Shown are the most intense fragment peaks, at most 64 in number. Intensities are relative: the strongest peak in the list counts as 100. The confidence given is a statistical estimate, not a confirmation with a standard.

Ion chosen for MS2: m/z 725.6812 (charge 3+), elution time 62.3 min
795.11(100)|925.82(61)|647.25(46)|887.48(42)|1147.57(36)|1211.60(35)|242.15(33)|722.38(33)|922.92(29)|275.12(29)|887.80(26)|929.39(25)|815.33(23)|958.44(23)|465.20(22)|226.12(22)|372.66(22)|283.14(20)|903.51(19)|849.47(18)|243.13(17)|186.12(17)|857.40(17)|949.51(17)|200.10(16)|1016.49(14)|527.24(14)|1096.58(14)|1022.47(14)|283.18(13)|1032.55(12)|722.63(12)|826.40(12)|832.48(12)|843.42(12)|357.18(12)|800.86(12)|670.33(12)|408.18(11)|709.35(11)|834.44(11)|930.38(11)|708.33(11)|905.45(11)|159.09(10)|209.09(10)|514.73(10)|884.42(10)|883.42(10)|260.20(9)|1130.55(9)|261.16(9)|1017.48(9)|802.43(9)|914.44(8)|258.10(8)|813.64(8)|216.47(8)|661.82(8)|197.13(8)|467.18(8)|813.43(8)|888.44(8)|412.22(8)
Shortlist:
1) HHENEPANVDEATRLMAQL (99%)
PTMs: none
Chemical formula: C90H143N29O32S
Error: +2.0 ppm
Intensity explained: 38%
From protein: Ribosomal biogenesis factor (Rbis, Q0VG62)
Residues: 79-97
Species: Mus musculus
Neutral mass: 2174.022 Da
Ions assigned: 647.25 b(5), 1147.57 y(10), 242.15 y(2)-H2O, 922.92 b(16)²⁺, 275.12 b(2), 929.39 b(8), 815.33 b(7), 958.44 b(17)²⁺, 465.20 b(8)²⁺, 372.66 b(6)²⁺, 283.14 int. PAN, 903.51 y(8), 243.13 y(2)-NH3, 857.40 b(15)²⁺, 1022.47 b(18)²⁺, 1032.55 y(9), 832.48 y(7), 800.86 b(14)²⁺, 408.18 b(7)²⁺, 514.73 b(9)²⁺, 1130.55 y(10)-NH3

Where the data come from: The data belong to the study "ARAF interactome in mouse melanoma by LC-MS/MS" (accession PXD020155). The analysed material came from Mus musculus. The sample: strain: NRAS-mutated mouse melanoma cells; material: cultured melanoma cells; medium: HAM F-12 with 10% fetal bovine serum; extract: anti-ARAF immunoprecipitation, on-bead tryptic digest. The proteins underwent trypsin digestion. Peptides were fragmented with HCD and the spectra were recorded on Q Exactive HF-X.